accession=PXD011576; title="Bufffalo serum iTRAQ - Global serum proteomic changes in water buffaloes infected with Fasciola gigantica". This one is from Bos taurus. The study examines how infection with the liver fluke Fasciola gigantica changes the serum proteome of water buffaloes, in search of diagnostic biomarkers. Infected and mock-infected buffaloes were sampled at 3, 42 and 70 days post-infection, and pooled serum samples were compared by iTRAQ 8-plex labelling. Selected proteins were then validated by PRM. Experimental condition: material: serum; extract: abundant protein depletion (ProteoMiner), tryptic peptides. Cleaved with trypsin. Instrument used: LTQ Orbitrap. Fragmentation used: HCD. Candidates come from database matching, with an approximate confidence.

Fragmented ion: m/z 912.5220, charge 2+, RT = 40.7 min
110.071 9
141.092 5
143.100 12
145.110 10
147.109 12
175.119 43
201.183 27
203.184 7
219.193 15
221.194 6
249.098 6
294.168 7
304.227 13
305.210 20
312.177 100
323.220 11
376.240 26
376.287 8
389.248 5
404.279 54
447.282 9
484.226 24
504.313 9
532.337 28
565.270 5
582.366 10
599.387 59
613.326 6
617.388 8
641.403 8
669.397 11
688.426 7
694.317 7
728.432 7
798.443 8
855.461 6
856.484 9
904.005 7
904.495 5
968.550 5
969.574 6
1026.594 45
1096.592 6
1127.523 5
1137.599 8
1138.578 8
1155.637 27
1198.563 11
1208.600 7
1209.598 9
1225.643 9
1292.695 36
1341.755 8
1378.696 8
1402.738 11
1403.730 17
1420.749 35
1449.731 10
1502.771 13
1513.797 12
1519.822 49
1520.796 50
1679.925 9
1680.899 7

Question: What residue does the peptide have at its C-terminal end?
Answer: Arginine, R.

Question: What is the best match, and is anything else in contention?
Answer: [iTRAQ8plex]-VQHEGLQEPLTLR (highly likely, 90%)

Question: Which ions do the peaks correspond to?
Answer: {"H immonium": 110.071, "y1": 175.119, "tag ion": 305.210, "a1": 376.287, "y3": 389.248, "b1": 404.279, "b2": 532.337, "y5-NH3": 582.366, "y5": 599.387, "b8++": 613.326, "a3": 641.403, "b3": 669.397, "y6": 728.432, "b4": 798.443, "b5": 855.461, "y7": 856.484, "prec-NH3++": 904.005, "b6": 968.550, "y8": 969.574, "y9": 1026.594, "b7": 1096.592, "y10": 1155.637, "b8-NH3": 1208.600, "b8-NH3 iso1": 1209.598, "b8": 1225.643, "y11": 1292.695, "y12-H2O": 1402.738, "y12-NH3": 1403.730, "y12": 1420.749, "b11-NH3": 1519.822}